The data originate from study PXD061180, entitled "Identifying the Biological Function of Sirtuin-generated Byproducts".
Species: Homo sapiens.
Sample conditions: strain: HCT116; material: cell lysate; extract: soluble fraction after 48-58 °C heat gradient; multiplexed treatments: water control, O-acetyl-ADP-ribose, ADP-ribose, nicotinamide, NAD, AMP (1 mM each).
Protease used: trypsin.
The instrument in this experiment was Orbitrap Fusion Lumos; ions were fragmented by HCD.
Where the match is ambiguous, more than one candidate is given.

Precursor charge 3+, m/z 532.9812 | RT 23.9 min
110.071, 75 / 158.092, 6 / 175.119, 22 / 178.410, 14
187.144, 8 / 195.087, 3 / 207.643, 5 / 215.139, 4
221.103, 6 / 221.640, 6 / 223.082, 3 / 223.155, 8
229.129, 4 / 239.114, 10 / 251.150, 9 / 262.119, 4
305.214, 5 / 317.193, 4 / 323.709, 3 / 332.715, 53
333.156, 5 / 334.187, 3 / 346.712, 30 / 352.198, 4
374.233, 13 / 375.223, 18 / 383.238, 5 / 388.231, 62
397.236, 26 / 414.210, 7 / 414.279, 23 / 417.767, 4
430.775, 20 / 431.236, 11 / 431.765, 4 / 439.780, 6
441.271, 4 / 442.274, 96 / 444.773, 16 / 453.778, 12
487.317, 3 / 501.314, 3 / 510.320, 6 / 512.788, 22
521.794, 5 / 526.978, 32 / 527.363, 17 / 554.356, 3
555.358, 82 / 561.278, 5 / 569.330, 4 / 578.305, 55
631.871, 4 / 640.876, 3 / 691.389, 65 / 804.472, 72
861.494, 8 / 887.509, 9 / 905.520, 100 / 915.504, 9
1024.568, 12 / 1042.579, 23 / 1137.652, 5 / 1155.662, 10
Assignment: [+304.2071]-HLHTLIFNAAR
Estimated confidence: almost certain, 99%
Molecular formula: C67[13C]7H118N20[15N]2O17; Theoretical neutral mass: 1595.9221 Da; Error: -0.2 ppm; Matched intensity: 85%; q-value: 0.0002; Taxon: Homo sapiens; Observed mass: 1595.922 Da; Order taken from the database: none
Peaks accounted for: 110.071 [imm. H] | 158.092 [y1-17] | 175.119 [y1] | 187.144 [internal-TL-28] | 215.139 [internal-TL] | 221.103 [internal-HT-18] | 221.640 [b1^2+] | 223.155 [internal-LH-28] | 229.129 [y2-17] | 239.114 [internal-HT] | 251.150 [internal-LH] | 262.119 [internal-FN] | 305.214 [intact tag] | 317.193 [y3] | 333.156 [internal-FNA] | 334.187 [internal-LHT-18] | 346.712 [b3^2+] | 352.198 [internal-LHT] | 388.231 [b4-18^2+] | 397.236 [b4^2+] | 414.210 [y4-17] | 414.279 [a1] | 431.236 [y4] | 442.274 [b1] | 444.773 [b5-18^2+] | 453.778 [b5^2+] | 501.314 [b6-18^2+] | 510.320 [b6^2+] | 512.788 [y9-18^2+] | 521.794 [y9^2+] | 526.978 [precursor-18^3+] | 527.363 [a2] | 555.358 [b2] | 561.278 [y5-17] | 569.330 [y10-18^2+] | 578.305 [y5] | 631.871 [b8-18^2+] | 640.876 [b8^2+] | 691.389 [y6] | 804.472 [y7] | 887.509 [y8-18] | 905.520 [y8] | 1024.568 [y9-18] | 1042.579 [y9] | 1137.652 [y10-18] | 1155.662 [y10]